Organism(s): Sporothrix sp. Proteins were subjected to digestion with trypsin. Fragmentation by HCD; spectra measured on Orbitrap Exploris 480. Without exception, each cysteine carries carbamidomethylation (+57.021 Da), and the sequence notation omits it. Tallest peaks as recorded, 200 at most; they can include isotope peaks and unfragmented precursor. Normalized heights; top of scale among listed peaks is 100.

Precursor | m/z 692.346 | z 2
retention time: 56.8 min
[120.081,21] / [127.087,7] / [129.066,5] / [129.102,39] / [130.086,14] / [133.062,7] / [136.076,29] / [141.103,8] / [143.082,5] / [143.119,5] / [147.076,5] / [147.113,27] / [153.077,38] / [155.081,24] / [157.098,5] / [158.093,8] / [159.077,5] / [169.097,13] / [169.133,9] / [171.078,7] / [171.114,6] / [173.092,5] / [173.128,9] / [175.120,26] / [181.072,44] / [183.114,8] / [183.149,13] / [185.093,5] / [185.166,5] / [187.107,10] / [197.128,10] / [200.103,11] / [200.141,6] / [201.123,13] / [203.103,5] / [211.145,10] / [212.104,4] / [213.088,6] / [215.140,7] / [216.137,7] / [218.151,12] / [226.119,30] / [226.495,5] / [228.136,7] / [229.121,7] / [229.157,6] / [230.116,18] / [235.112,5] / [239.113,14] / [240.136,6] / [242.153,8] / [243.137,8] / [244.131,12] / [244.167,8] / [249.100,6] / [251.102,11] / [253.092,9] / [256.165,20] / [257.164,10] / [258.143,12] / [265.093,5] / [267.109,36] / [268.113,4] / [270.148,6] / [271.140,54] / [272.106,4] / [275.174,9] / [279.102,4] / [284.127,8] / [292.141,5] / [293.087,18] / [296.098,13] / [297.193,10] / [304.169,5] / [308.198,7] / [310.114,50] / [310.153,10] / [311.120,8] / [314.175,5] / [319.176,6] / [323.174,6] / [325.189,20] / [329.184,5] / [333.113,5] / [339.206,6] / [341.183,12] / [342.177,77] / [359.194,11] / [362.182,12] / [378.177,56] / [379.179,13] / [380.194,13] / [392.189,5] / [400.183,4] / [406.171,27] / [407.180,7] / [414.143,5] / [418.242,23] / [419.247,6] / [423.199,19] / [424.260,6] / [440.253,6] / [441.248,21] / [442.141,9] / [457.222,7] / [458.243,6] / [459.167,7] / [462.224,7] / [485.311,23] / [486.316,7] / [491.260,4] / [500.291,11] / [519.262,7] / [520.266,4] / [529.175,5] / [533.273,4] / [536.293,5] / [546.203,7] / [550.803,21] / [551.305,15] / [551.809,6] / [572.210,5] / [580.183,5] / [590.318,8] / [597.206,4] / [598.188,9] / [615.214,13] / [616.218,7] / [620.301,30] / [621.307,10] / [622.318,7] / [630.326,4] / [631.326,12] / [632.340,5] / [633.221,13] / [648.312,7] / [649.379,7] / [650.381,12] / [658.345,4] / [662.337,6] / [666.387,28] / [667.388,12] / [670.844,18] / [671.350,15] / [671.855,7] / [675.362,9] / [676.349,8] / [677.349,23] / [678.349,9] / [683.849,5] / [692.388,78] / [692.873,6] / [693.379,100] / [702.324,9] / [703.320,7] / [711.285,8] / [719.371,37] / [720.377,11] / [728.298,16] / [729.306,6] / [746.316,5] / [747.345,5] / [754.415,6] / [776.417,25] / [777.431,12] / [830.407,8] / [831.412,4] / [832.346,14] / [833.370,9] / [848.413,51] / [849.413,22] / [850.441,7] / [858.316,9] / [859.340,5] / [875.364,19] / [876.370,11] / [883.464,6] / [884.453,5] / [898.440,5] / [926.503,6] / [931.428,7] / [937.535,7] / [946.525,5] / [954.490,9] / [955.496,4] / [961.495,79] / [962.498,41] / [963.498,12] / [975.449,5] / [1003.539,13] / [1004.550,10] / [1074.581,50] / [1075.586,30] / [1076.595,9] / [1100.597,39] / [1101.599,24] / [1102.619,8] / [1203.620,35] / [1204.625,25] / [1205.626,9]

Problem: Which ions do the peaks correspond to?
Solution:
y1: 175.12
y3: 319.18
y4: 418.24
y5: 533.27
y6: 620.30
y7: 719.37
y8: 848.41
y9: 961.50
y10: 1074.58
y11: 1203.62
b1: 181.07
b2: 310.11
b3: 423.20
y1-NH3: 158.09
y8-H2O: 830.41
a1: 153.08
int. VSG-H2O: 226.12
int. VSG: 244.13
b2 M+1: 311.12
y4 M+1: 419.25
y6 M+1: 621.31
y7 M+1: 720.38
y8-H2O M+1: 831.41
y8 M+1: 849.41
y9 M+1: 962.50
y9 M+2: 963.50
y10 M+1: 1075.59
y10 M+2: 1076.60
y11 M+1: 1204.63
y11 M+2: 1205.63

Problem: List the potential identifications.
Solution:
* (carb)-HEILEVSDVSGR: very likely

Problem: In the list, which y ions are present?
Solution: y1, y3, y4, y5, y6, y7, y8, y9, y10 and y11.

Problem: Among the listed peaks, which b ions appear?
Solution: b1, b2 and b3.